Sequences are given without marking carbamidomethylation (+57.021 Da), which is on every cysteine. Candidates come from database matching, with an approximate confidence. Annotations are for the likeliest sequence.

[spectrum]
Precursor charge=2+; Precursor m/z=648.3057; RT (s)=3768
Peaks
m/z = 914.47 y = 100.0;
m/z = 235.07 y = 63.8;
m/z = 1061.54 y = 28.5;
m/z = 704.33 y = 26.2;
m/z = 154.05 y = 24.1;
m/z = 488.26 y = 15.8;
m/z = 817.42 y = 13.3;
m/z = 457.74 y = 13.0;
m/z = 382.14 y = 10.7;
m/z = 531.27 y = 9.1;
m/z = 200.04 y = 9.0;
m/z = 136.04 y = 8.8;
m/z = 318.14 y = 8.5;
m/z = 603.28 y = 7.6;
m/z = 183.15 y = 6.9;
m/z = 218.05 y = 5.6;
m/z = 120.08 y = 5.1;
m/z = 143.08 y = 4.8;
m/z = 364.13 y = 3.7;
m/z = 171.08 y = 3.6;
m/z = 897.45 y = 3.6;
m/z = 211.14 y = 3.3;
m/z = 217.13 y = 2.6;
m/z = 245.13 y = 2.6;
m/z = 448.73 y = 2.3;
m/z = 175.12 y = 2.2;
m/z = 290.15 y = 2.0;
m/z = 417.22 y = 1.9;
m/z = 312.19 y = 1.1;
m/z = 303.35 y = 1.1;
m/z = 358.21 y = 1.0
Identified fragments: 175.12 [y1 +R]; 417.22 [y3 +QN]; 488.26 [y4 +A]; 603.28 [y5 +D]; 704.33 [y6 +T]; 817.42 [y7 +I]; 914.47 [y8 +P]; 457.74 [y8++]; 1061.54 [y9 +F]; 531.27 [y9++]; 235.07 [b2 +SM[+15.9949]]; 382.14 [b3 +F]; 897.45 [y8-NH3]; 448.73 [y8-H2O++]; 171.08 [b2-CH4SO]; 318.14 [b3-CH4SO]; 364.13 [b3-H2O]; 183.15 [internal PI-CO]; 211.14 [internal PI]; 217.13 [internal FP-CO]; 245.13 [internal FP]; 312.19 [internal PIT]; 358.21 [internal FPI]; 120.08 [imm(F)]
Candidate peptides:
1) SM[+15.9949]FPITDAQNR (confidence 0.99)
Modifications: oxidation on M2
Bond coverage: 8 of 10
Protein: DNA-directed RNA polymerase subunit beta (rpoB, B9L7J6)
Protein positions: 55-65
Neutral mass: 1294.597 Da
Order not shown by the fragments: S1-M2, Q9-N10

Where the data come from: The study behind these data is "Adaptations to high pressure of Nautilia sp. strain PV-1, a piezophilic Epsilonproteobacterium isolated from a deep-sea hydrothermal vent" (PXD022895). The specimen is from Nautilia sp. PV-1. Experimental condition: strain: PV-1; material: cells; genome: NZ_CP026530. The protein sample was treated with trypsin for digestion. The instrument was Q Exactive HF.